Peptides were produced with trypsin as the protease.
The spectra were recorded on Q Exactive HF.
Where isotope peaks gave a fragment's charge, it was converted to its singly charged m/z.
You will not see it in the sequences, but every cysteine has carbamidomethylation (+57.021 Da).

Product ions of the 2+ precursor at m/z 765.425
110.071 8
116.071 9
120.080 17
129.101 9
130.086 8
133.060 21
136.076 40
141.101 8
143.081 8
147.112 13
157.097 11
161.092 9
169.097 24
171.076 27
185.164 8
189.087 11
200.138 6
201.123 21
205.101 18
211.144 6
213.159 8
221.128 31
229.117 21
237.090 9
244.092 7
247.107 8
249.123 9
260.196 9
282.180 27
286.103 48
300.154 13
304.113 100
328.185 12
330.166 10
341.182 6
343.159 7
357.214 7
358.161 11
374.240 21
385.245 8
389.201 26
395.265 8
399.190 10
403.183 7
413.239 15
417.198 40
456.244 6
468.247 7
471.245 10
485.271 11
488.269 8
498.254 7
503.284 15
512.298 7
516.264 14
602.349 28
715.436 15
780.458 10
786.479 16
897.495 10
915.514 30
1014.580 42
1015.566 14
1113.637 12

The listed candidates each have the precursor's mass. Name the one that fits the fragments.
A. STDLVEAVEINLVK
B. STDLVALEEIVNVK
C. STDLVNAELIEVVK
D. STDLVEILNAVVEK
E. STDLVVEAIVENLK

It's E: STDLVVEAIVENLK.

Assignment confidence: confident, 99%
Peak assignments: 129.101 y1-H2O+; 130.086 y1-NH3+; 147.112 y1+; 161.092 a2+; 171.076 b2-H2O+; 185.164 LV-CO internal; 189.087 b2+; 201.123 DL-CO internal; 213.159 LV internal; 229.117 DL internal; 244.092 EN internal; 260.196 y2+; 286.103 b3-H2O+; 300.154 VEA internal; 304.113 b3+; 328.185 DLV internal; 330.166 TDL internal; 343.159 VEN internal; 357.214 y3-NH3+; 374.240 y3+; 389.201 a4+; 399.190 b4-H2O+; 413.239 VEAI internal; 417.198 b4+; 456.244 IVEN internal; 485.271 y4-H2O+; 488.269 a5+; 498.254 b5-H2O+; 503.284 y4+; 516.264 b5+; 602.349 y5+; 715.436 y6+; 786.479 y7+; 897.495 y8-H2O+; 915.514 y8+; 1014.580 y9+; 1113.637 y10+